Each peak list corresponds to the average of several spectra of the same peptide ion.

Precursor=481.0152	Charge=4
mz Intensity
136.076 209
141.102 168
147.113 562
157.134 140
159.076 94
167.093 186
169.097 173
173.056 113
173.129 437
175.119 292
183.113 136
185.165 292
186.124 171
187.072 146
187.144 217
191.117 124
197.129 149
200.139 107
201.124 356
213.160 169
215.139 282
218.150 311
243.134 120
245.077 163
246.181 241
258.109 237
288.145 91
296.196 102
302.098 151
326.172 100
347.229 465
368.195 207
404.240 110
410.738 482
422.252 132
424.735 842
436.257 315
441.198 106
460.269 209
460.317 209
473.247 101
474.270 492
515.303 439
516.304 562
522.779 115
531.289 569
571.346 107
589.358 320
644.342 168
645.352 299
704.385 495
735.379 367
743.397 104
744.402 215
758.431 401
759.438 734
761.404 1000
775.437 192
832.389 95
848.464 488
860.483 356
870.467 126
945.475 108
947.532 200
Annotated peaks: 147.11 = y1, 246.18 = y2, 347.23 = y3, 460.32 = y4, 589.36 = y5, 704.39 = y6, 761.40 = y7, 422.25 = b3, 735.38 = b6, 368.20 = b6 2+, 848.46 = b7, 424.74 = b7 2+, 947.53 = b8, 474.27 = b8 2+, 531.29 = b9 2+, 571.35 = y5-H2O, 743.40 = y7-H2O, 404.24 = b3-H2O, 522.78 = b9-NH3 2+, 173.06 = GD internal, 173.13 = TV-CO internal, 183.11 = TV-H2O internal, 185.17 = IV-CO internal, 187.14 = IT-CO internal, 197.13 = IT-H2O internal, 201.12 = TV internal, 213.16 = IV internal, 215.14 = IT internal, 243.13 = EI internal, 245.08 = DE internal, 302.10 = GDE internal
Possible peptides:
1) VKH[Carbamidomethyl]PSEIVNVGDEITVK | 0.65
2) VK[Carbamidomethyl]HPSEIVNVGDEITVK | 0.25
3) [Carbamidomethyl]-VKHPSEIVNVGDEITVK | 0.05
Protein: Small ribosomal subunit protein bS1 (rpsA, P0AG67)

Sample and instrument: Species: Escherichia coli. Ions fragmented via HCD.